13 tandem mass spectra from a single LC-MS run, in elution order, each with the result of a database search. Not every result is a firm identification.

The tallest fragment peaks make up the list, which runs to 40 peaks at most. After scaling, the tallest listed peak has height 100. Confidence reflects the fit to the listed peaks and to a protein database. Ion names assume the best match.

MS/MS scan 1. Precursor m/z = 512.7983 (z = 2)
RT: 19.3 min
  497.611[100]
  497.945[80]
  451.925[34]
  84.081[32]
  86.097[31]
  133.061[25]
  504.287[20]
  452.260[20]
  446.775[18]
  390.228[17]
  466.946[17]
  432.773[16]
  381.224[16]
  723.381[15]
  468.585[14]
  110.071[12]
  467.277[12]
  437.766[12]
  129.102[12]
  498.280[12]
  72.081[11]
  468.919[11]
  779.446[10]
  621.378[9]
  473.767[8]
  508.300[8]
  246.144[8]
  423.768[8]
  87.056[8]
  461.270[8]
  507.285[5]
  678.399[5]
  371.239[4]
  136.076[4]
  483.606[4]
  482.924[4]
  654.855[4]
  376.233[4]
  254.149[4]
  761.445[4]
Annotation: nothing assigned
Putative peptide: not identified
Observed mass: 1023.582 Da

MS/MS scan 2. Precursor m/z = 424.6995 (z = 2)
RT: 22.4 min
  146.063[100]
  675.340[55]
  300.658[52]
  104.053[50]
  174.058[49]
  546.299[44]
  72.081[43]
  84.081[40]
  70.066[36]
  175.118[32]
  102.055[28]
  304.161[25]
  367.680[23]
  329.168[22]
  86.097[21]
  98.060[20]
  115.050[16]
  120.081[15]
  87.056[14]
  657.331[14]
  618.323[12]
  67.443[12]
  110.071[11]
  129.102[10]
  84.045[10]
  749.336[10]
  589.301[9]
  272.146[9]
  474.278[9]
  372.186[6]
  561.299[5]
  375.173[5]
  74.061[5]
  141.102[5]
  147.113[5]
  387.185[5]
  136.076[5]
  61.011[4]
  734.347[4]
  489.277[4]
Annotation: nothing assigned
Putative peptide: no reliable match
Observed mass: 847.384 Da

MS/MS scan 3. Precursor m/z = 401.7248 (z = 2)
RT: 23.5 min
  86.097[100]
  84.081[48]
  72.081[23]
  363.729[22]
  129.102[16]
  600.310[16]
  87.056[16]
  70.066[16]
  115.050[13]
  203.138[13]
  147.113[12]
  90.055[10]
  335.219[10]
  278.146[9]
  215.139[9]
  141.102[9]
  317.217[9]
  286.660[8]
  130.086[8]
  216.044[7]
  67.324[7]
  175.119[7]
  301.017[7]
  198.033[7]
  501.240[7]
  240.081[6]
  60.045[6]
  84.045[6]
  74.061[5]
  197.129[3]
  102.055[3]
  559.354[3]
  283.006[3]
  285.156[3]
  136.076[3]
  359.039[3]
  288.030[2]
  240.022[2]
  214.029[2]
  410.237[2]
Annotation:
| m/z | ion |
|---|---|
| 60.045 | a1 |
| 72.081 | imm. V |
| 86.097 | imm. L/I |
| 87.056 | imm. N |
| 90.055 | y1 |
| 203.138 | y2 |
| 501.240 | b4 |
| 600.310 | b5 |
Putative peptide: SGNK(gg)VIA
Confidence in the match: about even, 40%
Other possibilities: other (about even, 60%)
Observed mass: 801.435 Da

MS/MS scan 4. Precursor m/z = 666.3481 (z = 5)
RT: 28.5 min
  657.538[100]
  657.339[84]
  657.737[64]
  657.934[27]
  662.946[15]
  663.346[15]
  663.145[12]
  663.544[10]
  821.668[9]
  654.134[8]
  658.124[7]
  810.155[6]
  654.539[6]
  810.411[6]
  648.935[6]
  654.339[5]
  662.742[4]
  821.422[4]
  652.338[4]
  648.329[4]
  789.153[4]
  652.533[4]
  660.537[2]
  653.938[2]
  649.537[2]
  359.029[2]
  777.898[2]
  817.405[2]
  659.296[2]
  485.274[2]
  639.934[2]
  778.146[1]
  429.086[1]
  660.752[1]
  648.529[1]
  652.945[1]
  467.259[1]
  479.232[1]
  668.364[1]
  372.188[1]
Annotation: nothing assigned
Putative peptide: unknown
Observed mass: 3326.704 Da

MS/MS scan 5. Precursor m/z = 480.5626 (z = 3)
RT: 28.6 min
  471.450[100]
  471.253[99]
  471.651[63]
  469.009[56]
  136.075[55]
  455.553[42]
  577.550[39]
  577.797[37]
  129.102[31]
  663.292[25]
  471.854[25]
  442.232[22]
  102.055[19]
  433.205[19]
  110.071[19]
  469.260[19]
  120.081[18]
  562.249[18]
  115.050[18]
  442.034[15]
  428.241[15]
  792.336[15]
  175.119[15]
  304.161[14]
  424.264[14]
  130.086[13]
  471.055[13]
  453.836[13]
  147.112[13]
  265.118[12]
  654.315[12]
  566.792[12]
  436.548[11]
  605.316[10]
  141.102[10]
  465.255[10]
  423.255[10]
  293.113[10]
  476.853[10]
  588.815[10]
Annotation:
| m/z | ion |
|---|---|
| 102.055 | imm. E |
| 136.075 | imm. Y |
| 175.119 | y1 |
| 265.118 | a2 |
| 293.113 | b2 |
| 304.161 | y2 |
| 433.205 | y3 |
| 562.249 | y4 |
| 663.292 | y5 |
| 792.336 | y6 |
Putative peptide: YEK(gg)LETEEER
Confidence in the match: highly likely, 90%
Calculated mass: 1438.6576 Da; Protein: Beta-adrenergic receptor kinase 1 (Grk2, Q99MK8); Residues: 92-101; Observed mass: 1438.666 Da

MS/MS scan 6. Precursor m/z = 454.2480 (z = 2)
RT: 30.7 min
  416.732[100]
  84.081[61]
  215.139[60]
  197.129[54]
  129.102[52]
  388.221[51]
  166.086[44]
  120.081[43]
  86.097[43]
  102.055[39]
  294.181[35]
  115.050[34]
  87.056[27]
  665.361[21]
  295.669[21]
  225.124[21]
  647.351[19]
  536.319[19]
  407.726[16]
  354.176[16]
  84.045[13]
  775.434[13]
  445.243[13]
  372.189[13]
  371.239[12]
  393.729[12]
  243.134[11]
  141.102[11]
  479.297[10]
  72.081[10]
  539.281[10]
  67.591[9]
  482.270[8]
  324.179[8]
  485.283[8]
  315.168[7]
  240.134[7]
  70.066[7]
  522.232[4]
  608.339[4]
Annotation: nothing assigned
Putative peptide: no confident match
Observed mass: 906.481 Da

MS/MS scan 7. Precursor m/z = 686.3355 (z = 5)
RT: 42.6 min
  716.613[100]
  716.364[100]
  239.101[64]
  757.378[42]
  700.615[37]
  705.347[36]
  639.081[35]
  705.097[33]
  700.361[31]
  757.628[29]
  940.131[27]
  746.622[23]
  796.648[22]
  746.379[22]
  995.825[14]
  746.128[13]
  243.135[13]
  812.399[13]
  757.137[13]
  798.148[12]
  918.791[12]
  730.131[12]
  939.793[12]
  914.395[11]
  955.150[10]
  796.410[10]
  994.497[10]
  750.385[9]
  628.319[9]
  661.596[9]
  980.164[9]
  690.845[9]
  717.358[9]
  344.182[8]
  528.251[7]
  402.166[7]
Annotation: nothing assigned
Putative peptide: unidentified
Observed mass: 3426.641 Da

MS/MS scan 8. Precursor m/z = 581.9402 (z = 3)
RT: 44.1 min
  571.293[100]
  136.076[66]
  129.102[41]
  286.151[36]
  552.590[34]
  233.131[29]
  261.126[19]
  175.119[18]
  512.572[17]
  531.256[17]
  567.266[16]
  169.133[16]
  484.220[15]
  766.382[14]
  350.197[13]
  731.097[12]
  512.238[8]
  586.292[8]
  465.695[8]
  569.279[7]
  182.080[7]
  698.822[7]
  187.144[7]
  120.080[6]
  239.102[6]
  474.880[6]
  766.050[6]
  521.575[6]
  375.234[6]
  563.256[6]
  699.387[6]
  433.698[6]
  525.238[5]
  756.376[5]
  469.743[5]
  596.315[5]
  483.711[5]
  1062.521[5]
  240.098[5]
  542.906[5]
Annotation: nothing assigned
Putative peptide: no peptide assigned
Observed mass: 1742.799 Da

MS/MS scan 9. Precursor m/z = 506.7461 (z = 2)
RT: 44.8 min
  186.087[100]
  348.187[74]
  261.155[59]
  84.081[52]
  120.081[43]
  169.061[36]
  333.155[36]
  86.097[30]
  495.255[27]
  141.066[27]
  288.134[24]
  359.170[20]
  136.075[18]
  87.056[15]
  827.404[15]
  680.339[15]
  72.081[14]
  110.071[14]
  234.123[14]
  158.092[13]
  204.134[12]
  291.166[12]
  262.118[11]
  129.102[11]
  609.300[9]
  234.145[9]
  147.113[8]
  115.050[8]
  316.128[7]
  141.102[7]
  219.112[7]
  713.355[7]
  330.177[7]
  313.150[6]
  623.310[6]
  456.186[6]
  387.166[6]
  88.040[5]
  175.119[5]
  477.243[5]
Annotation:
| m/z | ion |
|---|---|
| 72.081 | imm. V |
| 84.081 | imm. K-17 |
| 87.056 | imm. N |
| 88.040 | imm. D |
| 110.071 | imm. H |
| 129.102 | y1-18 |
| 147.113 | y1 |
| 158.092 | a2 |
| 169.061 | b2-17 |
| 186.087 | b2 |
| 204.134 | y2 |
| 261.155 | y3 |
| 713.355 | y7 |
| 827.404 | y8 |
Putative peptide: GQNHVDTGGK
Confidence in the match: about even, 45%
Other possibilities: other (about even, 55%)
Observed mass: 1011.478 Da

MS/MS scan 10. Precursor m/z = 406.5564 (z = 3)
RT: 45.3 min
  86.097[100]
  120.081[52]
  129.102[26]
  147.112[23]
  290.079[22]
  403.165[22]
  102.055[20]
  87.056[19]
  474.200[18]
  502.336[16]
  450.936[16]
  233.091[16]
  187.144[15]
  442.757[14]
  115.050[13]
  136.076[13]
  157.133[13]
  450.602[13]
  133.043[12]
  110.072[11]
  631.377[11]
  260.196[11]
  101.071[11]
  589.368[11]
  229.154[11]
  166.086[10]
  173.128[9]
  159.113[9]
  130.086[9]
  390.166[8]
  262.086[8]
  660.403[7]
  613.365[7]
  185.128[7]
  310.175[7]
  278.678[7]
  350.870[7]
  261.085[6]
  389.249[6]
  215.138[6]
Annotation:
| m/z | ion |
|---|---|
| 86.097 | imm. L/I |
| 102.055 | imm. E |
| 129.102 | y1-18 |
| 130.086 | y1-17 |
| 133.043 | a1 |
| 147.112 | y1 |
| 157.133 | int. IA-28 |
| 185.128 | int. IA |
| 260.196 | y2 |
| 262.086 | a2 |
| 290.079 | b2 |
| 403.165 | b3 |
| 474.200 | b4 |
| 502.336 | y3 |
| 613.365 | y4-18 |
| 631.377 | y4 |
Putative peptide: C(cam)EIALEK(gg)LK
Confidence in the match: almost certain, 99%
Calculated mass: 1216.6486 Da; Protein: Mediator of RNA polymerase II transcription subunit 15 (Med15, Q924H2); Residues: 589-597; Observed mass: 1216.647 Da

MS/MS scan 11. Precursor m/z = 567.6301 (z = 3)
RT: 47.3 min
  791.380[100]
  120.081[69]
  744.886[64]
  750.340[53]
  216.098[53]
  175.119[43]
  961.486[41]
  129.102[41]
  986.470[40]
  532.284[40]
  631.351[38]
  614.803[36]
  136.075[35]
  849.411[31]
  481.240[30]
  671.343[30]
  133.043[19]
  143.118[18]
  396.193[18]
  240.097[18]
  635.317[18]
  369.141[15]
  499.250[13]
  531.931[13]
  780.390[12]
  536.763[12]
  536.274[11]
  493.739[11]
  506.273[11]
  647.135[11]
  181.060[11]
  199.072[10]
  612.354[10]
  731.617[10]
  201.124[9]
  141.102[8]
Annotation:
| m/z | ion |
|---|---|
| 133.043 | imm. C(cam) |
| 175.119 | y1 |
| 240.097 | b2-17 |
| 369.141 | b3-17 |
| 396.193 | y5(2+) |
| 499.250 | b4 |
| 532.284 | y3 |
| 536.274 | y8-18(2+) |
| 536.763 | y8-17(2+) |
| 631.351 | y4 |
| 780.390 | b7-17 |
| 791.380 | y5 |
| 961.486 | y7 |
Putative peptide: QQELIQGIC(cam)VK(gg)DR
Confidence in the match: almost certain, 98%
Calculated mass: 1699.8676 Da; Protein: Sideroflexin-2 (Sfxn2, Q925N2); Residues: 197-209; Observed mass: 1699.868 Da

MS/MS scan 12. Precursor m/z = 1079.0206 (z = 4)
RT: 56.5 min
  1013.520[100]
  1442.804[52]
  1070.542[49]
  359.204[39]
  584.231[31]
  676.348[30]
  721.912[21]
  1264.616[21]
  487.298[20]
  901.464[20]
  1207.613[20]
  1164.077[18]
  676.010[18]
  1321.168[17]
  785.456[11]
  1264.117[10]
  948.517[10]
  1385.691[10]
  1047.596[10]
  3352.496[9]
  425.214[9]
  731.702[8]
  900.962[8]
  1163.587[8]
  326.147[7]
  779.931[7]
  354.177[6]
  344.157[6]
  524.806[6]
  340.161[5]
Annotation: nothing assigned
Putative peptide: no reliable match
Observed mass: 4312.053 Da

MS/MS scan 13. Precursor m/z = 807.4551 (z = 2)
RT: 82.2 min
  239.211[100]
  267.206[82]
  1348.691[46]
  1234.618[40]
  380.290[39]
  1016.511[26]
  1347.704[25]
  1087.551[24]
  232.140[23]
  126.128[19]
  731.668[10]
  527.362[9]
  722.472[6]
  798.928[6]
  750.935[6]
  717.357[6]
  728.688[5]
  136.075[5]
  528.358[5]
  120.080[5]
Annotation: nothing assigned
Putative peptide: no peptide assigned
Observed mass: 1612.896 Da

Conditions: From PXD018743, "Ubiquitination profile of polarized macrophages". The specimen is from Mus musculus. The sample: material: macrophages; treatment: interleukin-4; extract: K-ε-GG ubiquitin remnant peptide enrichment. The sample was digested using trypsin. Instrument: Q Exactive (fragmentation by HCD).